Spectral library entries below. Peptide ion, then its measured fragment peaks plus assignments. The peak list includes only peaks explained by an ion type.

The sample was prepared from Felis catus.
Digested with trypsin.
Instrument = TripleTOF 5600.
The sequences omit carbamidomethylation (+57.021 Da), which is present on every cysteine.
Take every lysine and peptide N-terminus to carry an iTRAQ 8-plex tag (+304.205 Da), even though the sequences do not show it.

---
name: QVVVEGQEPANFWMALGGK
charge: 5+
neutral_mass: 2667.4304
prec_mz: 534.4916
masses: [104.055,159.093,305.211,315.126,405.273,430.210,433.268,448.195,451.316,504.342,508.338,532.339,565.357,631.408,678.440,730.479,749.470,859.507,880.514,1173.656]
heights: [9,52,21,6,8,14,100,6,49,14,15,77,48,5,8,16,6,4,19,5]
ion: ["imm. M","imm. W","tag ion","int EGQ","a(1)+","int PANF","b(1)+","int NFW","y(1)+","a(2)+","y(2)+","b(2)+","y(3)+","b(3)+","y(4)+","b(4)+","y(5)+","b(5)+","y(6)+","b(8)+"]
Reliability: very high

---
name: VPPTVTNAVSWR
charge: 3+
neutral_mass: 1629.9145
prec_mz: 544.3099
masses: [158.094,159.093,175.120,181.100,195.113,216.098,305.211,344.170,361.201,376.284,386.200,404.279,431.204,448.229,501.332,547.294,618.329,681.420,699.432,732.380,816.401,833.426,932.496,1016.506,1033.532,1112.568,1130.616,1227.649]
heights: [9,8,18,5,3,7,16,7,5,14,2,100,4,17,2,16,18,7,4,14,3,16,6,2,5,2,4,2]
ion: ["y(1)-NH3+","imm. W","y(1)+","y(2)++","int PP","int TN","tag ion","y(2)-NH3+","y(2)+","a(1)+","int VTNA","b(1)+","y(3)-NH3+","y(3)+","b(2)+","y(4)+","y(5)+","b(4)-H2O+","b(4)+","y(6)+","y(7)-NH3+","y(7)+","y(8)+","y(9)-NH3+","y(9)+","y(10)-H2O+","y(10)+","y(11)+"]
Reliability: very high